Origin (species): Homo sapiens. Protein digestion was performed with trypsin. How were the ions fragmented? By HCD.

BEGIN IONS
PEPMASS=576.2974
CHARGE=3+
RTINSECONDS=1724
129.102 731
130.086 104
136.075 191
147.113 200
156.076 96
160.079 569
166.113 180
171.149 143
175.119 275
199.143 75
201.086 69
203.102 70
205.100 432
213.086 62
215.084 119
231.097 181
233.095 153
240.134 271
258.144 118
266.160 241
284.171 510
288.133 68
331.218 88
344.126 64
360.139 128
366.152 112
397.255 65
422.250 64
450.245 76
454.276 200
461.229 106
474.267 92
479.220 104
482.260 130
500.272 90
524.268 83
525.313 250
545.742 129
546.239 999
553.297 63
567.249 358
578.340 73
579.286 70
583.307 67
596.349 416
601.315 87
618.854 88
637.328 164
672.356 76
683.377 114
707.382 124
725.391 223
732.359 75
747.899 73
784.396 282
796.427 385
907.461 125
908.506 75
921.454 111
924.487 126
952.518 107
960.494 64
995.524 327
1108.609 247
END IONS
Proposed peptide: MTEEKLAQAEAAGLHK 0.99
Formula: C73H123N21O25S
Monoisotopic mass: 1725.8720 Da
Precursor error: -0.9 ppm
Share of listed intensity explained: 49%
Precursor neutral mass: 1725.870 Da
Order not fixed by the main ion series: M1-T2
Assignments: 129.10 (y(1)-H2O), 284.17 (y(2)), 205.10 (a(2)), 596.35 (y(6)), 796.43 (y(8)), 995.52 (y(10)), 525.31 (y(5)), 1108.61 (y(11)), 266.16 (y(2)-H2O), 725.39 (y(7)), 147.11 (y(1)), 454.28 (y(4)), 233.10 (b(2)), 360.14 (int(TEE)), 924.49 (y(9)), 907.46 (y(9)-NH3), 707.38 (y(7)-H2O), 215.08 (b(2)-H2O), 683.38 (y(13)²⁺), 130.09 (y(1)-NH3), 500.27 (int(EEKL)), 618.85 (y(12)²⁺), 732.36 (b(6)), 747.90 (y(14)²⁺), 397.26 (y(3)), 344.13 (b(3)-H2O)